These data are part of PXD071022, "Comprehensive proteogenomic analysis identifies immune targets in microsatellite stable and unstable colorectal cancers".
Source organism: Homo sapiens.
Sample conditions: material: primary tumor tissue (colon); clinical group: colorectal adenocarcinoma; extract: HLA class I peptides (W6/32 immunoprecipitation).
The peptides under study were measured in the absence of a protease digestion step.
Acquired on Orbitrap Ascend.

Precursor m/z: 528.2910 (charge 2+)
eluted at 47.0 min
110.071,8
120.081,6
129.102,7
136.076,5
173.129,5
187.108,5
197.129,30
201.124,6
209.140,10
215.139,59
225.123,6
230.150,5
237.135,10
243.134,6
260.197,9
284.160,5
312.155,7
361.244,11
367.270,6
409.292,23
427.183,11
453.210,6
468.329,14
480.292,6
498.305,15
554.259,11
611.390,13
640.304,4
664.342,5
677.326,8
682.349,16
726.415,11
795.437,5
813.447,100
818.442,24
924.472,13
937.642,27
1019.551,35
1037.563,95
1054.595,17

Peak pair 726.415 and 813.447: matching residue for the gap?
The two peaks differ by 87.032; this matches serine (S), residue mass 87.032.

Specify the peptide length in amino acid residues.
9 amino acid residues.

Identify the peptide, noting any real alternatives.
EISDIHTKL
Estimated probability: 99%

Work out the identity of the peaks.
* 110.071 = imm H
* 173.129 = internal IS-CO
* 201.124 = internal IS
* 215.139 = a2
* 225.123 = b2-H2O
* 230.150 = internal TK
* 243.134 = b2
* 260.197 = y2
* 312.155 = b3-H2O
* 361.244 = y3
* 427.183 = b4-H2O
* 453.210 = internal SDIH
* 480.292 = y4-H2O
* 498.305 = y4
* 611.390 = y5
* 677.326 = b6-H2O
* 726.415 = y6
* 795.437 = y7-H2O
* 813.447 = y7
* 924.472 = b8

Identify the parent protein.
Serine/threonine-protein kinase TBK1 (TBK1, Q9UHD2), residues 497 to 505.

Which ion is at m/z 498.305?
m/z 498.305 corresponds to y4, i.e. the last 4 residues (HTKL), charge 1+.

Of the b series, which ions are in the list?
b2 and b8.

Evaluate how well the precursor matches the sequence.
Expected m/z 528.2902; deviation +1.5 ppm.